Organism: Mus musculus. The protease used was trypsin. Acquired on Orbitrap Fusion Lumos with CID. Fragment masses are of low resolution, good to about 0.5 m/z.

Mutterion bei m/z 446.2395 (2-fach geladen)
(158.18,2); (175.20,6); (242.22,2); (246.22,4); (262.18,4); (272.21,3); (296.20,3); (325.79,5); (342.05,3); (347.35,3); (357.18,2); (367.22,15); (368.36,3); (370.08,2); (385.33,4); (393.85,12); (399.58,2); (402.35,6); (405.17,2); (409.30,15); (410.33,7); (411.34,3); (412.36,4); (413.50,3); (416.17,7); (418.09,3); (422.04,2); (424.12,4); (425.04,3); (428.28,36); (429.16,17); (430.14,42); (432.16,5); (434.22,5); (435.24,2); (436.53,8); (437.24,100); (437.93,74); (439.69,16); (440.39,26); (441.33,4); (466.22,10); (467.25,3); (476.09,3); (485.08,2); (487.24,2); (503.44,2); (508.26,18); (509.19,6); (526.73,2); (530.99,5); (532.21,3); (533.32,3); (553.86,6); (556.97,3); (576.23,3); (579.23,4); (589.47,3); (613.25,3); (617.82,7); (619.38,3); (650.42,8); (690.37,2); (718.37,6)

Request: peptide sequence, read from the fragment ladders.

A neutral mass of 890.464 Da follows from the precursor at m/z 446.2395 with charge 2+.

y series, read from the C-terminus, beginning at water plus a proton (19.018):
y1 175.20: +156.18 = R
y2 262.18: +86.98 = S
y3 409.30: +147.12 = tentatively F, or M(+15.99)
y4 508.26: +98.96 = V
y6 650.42: +142.16 = tentatively A + A
Difference between MH+ and the last y ion: 241.05 = a gap, perhaps K/Q + L/I

So far the sequence reads [241.05 Da][142.16 Da]V[147.12 Da]SR, with masses in place of the unread parts.

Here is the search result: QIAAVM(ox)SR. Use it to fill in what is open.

241.05 Da is QI, whose residues add up to 241.143.
142.16 Da is AA, whose residues add up to 142.074.
147.12 Da is M(ox), whose residues add up to 147.035.
Total: 890.464 Da calculated, 890.464 Da from the precursor.

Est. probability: 0.99
Interpreted peaks: [(175.20, "y1"), (262.18, "y2"), (409.30, "y3"), (508.26, "y4"), (650.42, "y6"), (242.22, "b2"), (158.18, "y1-NH3"), (296.20, "b3-NH3"), (367.22, "b4-NH3"), (466.22, "b5-NH3"), (437.24, "parent-H2O 2+"), (368.36, "b4-NH3 M+1"), (467.25, "b5-NH3 M+1"), (509.19, "y4 M+1")]